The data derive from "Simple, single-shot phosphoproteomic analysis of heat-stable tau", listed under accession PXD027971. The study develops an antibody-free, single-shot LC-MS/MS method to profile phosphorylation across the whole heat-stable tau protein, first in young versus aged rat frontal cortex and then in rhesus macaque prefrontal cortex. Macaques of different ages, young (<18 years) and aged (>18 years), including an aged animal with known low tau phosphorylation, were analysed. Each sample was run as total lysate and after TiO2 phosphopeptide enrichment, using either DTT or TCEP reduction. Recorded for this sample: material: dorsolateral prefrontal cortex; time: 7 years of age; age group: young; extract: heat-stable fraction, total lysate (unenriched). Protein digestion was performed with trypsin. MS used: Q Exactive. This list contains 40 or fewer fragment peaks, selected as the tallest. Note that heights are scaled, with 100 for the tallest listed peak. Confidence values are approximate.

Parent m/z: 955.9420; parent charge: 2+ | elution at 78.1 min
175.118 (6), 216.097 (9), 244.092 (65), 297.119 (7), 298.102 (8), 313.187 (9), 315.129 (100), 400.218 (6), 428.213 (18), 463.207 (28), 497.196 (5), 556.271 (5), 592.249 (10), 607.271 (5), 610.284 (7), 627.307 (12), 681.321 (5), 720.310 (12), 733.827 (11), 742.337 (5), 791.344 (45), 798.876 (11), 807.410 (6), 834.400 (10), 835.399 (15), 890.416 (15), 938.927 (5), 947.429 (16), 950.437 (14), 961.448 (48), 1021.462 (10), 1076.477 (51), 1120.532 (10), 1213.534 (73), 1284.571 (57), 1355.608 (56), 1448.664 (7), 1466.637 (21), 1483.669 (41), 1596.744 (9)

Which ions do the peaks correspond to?
y1 +R (175.118), y4 +GQC (463.207), y5 +E (592.249), y6 +Q (720.310), y7 +A (791.344), y8 +V (890.416), y9 +A (961.448), y10 +D (1076.477), y11 +H (1213.534), y11²⁺ (607.271), y12 +A (1284.571), y13 +A (1355.608), y14 +Q (1483.669), y14²⁺ (742.337), y15 +I (1596.744), y15²⁺ (798.876), y16²⁺ +A (834.400), b2 +NE (244.092), b3 +A (315.129), b4 +I (428.213), b5 +Q (556.271), b6 +A (627.307), b8 +AH (835.399), b9 +D (950.437), b10 +A (1021.462), b11 +V (1120.532), b14 +AQE (1448.664), y14-NH3 (1466.637), y14-NH3²⁺ (733.827), b3-H2O (297.119), b3-NH3 (298.102), b6-NH3 (610.284), b7-NH3 (681.321), a2 (216.097), a4 (400.218), a8 (807.410), precursor-NH3²⁺ (947.429), AIQ internal (313.187)

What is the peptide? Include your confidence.
NEAIQAAHDAVAQEGQCR
Probability correct: 99%